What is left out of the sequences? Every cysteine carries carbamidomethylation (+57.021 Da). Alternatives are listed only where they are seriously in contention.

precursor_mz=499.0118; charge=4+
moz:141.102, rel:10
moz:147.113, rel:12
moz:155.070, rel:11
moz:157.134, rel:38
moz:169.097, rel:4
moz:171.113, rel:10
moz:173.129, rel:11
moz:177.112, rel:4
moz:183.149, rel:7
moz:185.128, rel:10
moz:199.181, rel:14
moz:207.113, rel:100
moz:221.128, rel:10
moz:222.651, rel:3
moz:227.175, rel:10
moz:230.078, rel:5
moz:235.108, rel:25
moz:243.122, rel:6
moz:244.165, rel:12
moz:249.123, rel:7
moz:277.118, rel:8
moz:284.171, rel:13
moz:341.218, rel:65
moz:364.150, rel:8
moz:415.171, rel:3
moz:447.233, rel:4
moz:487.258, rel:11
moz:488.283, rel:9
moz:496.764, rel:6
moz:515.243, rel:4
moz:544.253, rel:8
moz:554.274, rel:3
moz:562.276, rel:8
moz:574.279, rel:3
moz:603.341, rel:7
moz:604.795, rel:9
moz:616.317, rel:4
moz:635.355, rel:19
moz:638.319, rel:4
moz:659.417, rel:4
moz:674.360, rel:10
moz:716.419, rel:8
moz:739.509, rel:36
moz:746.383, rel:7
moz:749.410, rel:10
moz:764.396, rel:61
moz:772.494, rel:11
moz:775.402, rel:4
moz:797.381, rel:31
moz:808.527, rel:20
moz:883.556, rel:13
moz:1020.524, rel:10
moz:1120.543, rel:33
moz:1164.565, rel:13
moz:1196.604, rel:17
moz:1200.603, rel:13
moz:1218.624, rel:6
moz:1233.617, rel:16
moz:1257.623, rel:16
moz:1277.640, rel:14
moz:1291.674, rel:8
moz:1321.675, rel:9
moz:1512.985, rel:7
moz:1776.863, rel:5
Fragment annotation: 147.113 = y1+, 284.171 = y2+, 447.233 = y3+, 674.360 = y5+, 775.402 = y6+, 487.258 = y8++, 185.128 = b2+, 1020.524 = b10+, 1218.624 = b12+, 544.253 = y4-NH3+, 746.383 = b7-NH3+, 1200.603 = b12-H2O+, 157.134 = a2+
Ranked matches: {"ALNDTIITGVPTTINYHK and a sodium ion in place of a proton (+21.982 Da), position not fixed by the fragments": 0.40}
Measured neutral mass: 1992.018 Da

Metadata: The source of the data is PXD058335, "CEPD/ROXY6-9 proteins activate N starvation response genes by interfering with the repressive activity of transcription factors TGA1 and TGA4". Origin (species): Arabidopsis thaliana. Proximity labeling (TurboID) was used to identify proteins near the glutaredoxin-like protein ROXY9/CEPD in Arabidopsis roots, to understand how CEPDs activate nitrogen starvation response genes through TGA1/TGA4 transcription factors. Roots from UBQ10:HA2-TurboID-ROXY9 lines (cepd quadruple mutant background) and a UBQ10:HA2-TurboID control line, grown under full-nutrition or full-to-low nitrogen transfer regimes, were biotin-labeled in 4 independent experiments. Recorded for this sample: strain: Col-0; material: root; treatment: biotin 150 µM, 1 h; extract: streptavidin pull-down of biotinylated proteins. Proteins were digested with trypsin. Spectrometer: Q Exactive HF. Fragments with a clear isotope pattern were recalculated as singly charged ions.